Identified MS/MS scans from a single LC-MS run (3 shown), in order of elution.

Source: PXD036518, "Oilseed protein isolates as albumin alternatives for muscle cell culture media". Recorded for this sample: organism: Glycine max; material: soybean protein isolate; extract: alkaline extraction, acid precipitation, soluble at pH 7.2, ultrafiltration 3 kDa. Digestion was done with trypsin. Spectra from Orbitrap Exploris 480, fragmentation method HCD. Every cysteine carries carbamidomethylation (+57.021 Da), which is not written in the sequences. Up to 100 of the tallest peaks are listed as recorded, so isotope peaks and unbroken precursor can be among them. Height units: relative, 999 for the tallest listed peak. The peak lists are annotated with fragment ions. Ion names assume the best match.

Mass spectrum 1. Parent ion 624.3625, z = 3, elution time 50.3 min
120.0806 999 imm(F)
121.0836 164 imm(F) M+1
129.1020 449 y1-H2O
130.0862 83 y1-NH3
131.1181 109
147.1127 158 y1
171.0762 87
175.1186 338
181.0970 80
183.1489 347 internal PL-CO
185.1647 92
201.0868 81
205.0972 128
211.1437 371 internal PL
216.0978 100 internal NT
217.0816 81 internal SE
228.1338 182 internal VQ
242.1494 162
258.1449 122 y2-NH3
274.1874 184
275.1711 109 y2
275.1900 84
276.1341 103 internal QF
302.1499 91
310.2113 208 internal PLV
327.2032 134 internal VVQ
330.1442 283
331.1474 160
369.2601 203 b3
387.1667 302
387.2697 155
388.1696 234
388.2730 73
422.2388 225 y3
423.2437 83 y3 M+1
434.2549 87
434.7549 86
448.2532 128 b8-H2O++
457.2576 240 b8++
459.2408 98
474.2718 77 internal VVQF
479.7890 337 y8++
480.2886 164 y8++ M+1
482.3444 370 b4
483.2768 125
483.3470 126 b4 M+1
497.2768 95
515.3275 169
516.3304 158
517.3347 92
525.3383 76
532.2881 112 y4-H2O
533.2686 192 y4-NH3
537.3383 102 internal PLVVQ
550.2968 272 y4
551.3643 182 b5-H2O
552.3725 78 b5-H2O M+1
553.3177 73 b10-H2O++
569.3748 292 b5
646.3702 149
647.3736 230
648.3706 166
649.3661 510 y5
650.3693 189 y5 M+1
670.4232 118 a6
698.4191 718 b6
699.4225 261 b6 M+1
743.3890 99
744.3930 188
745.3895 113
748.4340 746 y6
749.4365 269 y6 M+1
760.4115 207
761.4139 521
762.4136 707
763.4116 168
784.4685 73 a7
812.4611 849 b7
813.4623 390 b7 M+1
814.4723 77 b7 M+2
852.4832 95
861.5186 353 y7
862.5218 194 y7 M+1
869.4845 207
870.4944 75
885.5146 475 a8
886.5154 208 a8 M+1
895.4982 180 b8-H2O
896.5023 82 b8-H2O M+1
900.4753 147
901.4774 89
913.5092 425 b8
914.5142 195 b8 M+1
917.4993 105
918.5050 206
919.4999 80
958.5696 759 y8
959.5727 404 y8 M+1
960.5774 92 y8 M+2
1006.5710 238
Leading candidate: RLVLSENTPLVVQFQK (99%)
Elemental formula: C85H143N23O24; Explained intensity: 66%; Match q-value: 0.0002

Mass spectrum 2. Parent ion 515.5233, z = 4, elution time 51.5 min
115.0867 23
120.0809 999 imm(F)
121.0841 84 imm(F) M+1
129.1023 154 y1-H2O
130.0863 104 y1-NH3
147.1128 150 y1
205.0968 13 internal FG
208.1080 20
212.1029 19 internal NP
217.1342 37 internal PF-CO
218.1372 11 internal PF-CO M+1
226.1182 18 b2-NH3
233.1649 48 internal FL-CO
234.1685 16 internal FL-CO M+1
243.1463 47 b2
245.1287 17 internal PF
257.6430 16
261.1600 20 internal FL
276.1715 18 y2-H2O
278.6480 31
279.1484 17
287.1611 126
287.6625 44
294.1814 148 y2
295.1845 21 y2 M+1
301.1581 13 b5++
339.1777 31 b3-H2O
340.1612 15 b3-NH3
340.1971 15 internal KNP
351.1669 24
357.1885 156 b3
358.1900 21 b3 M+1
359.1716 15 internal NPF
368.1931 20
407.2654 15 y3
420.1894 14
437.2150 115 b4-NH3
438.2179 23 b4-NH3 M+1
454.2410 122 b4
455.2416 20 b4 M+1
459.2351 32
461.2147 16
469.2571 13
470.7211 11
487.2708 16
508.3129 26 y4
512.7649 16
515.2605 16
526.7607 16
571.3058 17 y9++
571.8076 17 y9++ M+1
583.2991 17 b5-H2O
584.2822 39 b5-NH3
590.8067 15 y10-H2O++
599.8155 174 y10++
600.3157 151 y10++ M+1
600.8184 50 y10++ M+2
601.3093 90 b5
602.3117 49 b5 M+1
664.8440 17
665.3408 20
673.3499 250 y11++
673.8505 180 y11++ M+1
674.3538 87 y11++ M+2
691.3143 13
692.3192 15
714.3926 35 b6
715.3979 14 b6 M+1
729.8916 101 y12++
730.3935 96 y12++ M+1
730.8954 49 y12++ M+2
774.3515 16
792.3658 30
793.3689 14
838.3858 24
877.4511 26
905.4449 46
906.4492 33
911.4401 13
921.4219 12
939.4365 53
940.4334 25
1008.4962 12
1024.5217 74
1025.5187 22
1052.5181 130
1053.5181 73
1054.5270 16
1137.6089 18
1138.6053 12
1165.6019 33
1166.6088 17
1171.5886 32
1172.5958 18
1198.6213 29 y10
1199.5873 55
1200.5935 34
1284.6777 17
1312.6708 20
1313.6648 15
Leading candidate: NKNPFLFGSNRFETLFK (99%)
Elemental formula: C97H143N25O25; Explained intensity: 74%; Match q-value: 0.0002

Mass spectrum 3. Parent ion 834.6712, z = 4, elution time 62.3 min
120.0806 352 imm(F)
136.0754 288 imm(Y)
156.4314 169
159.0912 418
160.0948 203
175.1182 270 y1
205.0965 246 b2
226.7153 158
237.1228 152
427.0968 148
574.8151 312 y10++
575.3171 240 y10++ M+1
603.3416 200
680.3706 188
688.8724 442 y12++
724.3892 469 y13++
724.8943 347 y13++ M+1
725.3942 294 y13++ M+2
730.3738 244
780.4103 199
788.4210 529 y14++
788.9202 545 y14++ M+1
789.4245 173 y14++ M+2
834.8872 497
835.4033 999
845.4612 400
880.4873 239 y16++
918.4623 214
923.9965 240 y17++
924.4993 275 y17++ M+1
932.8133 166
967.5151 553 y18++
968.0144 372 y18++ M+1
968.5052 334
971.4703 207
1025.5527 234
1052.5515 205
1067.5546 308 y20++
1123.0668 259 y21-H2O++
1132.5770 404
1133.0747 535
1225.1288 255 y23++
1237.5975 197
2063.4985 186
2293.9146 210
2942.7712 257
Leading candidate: GFGFITYTSVEEASSAIQALDGQDLHGRPIR (90%)
Elemental formula: C147H227N41O48; Explained intensity: 50%; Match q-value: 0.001